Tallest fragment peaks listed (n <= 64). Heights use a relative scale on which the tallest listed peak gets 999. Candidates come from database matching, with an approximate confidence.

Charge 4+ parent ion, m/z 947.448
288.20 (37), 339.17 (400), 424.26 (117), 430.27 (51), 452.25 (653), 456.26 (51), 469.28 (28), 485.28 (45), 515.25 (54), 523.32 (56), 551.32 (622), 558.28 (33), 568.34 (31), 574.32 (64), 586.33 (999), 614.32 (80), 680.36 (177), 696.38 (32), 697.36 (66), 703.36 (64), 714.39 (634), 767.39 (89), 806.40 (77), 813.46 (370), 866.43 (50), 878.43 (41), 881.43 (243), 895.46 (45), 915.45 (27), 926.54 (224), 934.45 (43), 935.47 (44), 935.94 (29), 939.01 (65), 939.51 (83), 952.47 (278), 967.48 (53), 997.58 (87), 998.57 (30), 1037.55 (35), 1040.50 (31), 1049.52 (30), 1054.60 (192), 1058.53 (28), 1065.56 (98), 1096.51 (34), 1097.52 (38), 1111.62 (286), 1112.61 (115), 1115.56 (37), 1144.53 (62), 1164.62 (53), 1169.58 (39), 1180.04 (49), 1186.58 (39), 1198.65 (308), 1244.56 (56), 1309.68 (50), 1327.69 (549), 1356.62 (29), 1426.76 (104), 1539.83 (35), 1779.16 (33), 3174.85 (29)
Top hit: QIFETIYYGALEASCDLAKEQGPYETYEGSPVSK
How sure: good
Alternatives: none close
Modifications: none | Molecular formula: C170H252N38O58S | Theoretical neutral mass: 3785.7658 Da | Matched intensity: 17% | Backbone bonds with an ion: 15 of 33 | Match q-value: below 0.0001 | Observed mass: 3785.763 Da | Residues whose order the peaks leave open: Q1-Y7, S14-C15, D16-G22, P23-Y24, G29-S30, P31-K34
Ion assignments: 430.27 y4, 574.32 y6, 703.36 y7, 714.39 b6-H2O, 866.43 y8, 878.43 b7-NH3, 895.46 b7, 967.48 y9, 1040.50 b8-H2O, 1049.52 y19++, 1058.53 b8, 1096.51 y10, 1097.52 b9-H2O, 1115.56 b9, 1144.53 y21++, 1180.04 y22++, 1186.58 b10, 1244.56 y23++, 1356.62 y12

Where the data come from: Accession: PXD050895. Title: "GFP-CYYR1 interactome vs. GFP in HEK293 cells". organism=Homo sapiens. Sample conditions: strain: HEK293; material: cell lysate; extract: GFP-Trap affinity pull-down. Proteolysis was carried out with trypsin. Instrument: Q Exactive HF-X, HCD.